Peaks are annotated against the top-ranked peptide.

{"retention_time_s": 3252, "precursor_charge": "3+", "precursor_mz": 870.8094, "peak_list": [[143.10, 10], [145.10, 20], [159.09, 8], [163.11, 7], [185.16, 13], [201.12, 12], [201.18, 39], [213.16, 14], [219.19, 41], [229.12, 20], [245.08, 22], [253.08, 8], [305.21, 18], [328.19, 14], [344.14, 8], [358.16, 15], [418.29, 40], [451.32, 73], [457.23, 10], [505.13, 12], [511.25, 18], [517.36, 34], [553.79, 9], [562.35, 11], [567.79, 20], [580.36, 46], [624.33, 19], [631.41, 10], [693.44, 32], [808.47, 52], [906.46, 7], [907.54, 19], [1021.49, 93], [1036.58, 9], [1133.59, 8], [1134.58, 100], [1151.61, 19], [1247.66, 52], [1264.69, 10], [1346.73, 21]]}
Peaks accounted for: internal IV-CO at 185.16, internal DI-CO at 201.12, internal IV at 213.16, internal DI at 229.12, internal DE at 245.08, whole tag at 305.21, internal VLD at 328.19, internal DDI at 344.14, internal LDE at 358.16, b1 at 418.29, y1 at 451.32, internal DDII at 457.23, internal NC[Carbamidomethyl]DD at 505.13, b2 at 517.36, y2-H2O at 562.35, y7-NH3^2 at 567.79, y2 at 580.36, y8-NH3^2 at 624.33, b3 at 631.41, y3 at 693.44, y4 at 808.47, b5 at 906.46, y5 at 907.54, b6 at 1021.49, y6 at 1036.58, b7 at 1134.58, y7 at 1151.61, b8 at 1247.66, y8 at 1264.69, b9 at 1346.73
Best candidate: [iTRAQ8plex]-IVNC[Carbamidomethyl]DDIIVLDEVDLEK[iTRAQ8plex] 0.99
Formula: C100[13C]14H192N26[15N]2O38S
Monoisotopic mass: 2609.4083 Da
Error: -0.8 ppm
Intensity explained: 83%
Bond coverage: 15 of 16
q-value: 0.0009
Species: Penaeus vannamei
Neutral mass: 2609.406 Da
Residues the ladder does not order: C4-D5

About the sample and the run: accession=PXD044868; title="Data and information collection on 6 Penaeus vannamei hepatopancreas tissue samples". Taxonomy: Penaeus vannamei. The sample: material: hepatopancreas; treatment: white spot syndrome virus infection; time: 12 h post infection. Proteins were subjected to digestion with trypsin. Which instrument? Q Exactive HF.